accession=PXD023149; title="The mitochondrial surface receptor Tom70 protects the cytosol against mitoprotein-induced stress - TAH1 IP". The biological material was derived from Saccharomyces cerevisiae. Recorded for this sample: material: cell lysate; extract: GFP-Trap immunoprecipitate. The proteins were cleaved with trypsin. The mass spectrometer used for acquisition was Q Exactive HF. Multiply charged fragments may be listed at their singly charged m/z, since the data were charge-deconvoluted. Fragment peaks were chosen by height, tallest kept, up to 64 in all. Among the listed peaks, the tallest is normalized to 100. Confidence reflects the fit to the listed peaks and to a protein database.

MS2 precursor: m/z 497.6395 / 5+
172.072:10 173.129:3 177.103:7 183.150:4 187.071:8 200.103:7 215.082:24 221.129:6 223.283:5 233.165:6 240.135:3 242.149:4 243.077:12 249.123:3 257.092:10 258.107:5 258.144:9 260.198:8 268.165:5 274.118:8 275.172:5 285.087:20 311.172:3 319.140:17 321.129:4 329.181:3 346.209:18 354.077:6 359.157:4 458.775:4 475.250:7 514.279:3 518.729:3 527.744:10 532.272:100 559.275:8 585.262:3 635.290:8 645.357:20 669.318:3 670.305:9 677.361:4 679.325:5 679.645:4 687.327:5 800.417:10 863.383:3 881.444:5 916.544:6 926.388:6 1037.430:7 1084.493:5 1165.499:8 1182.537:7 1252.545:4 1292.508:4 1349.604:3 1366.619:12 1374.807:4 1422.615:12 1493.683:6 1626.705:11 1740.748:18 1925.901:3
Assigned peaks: nothing assigned
Candidates: unknown
Observed mass: 2483.161 Da